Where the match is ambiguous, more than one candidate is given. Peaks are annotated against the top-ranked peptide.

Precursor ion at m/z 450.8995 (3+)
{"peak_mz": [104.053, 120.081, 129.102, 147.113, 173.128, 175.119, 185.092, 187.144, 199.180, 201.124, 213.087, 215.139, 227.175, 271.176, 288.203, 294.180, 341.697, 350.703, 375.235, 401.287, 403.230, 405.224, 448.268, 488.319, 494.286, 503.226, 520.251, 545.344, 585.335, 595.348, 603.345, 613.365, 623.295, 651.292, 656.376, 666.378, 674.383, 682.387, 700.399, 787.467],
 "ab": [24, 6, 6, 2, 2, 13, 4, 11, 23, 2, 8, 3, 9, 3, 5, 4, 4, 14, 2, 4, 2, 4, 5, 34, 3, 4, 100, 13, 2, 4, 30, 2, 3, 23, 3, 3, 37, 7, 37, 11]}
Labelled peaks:
mz,ion
175.119,y1 +R
288.203,y2 +I
401.287,y3 +L
488.319,y4 +S
603.345,y5 +D
700.399,y6 +P
350.703,y6(2+)
405.224,b3 +RTF
520.251,b4 +D
651.292,b5 +M
271.176,y2-NH3
585.335,y5-H2O
682.387,y6-H2O
341.697,y6-H2O(2+)
503.226,b4-NH3
623.295,a5
173.128,SL-CO internal
185.092,PD-CO internal
199.180,LI-CO internal
201.124,SL internal
213.087,PD internal
227.175,LI internal
104.053,imm. M
120.081,imm. F
Matches:
1) RTFDMPDSLIR	secure, 99%
Modified residues: none
Molecular formula: C58H95N17O18S
Theoretical neutral mass: 1349.6762 Da
Matched intensity: 77%
Backbone bonds with an ion: 8 of 10
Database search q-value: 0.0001
Order not shown by the fragments: R1-F3

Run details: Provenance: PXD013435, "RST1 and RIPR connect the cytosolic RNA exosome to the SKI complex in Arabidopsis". Taxonomy: Arabidopsis thaliana. Flower buds lysed in Tris/NaCl/Triton buffer; anti-GFP (or anti-HA control) magnetic microbead IP on MACS columns; on-bead elution, trypsin digestion; nanoLC-MS/MS on EASY-nLC 1000 with Q Exactive Plus. Recorded for this sample: strain: Col-0; material: flower buds. The digestion used trypsin.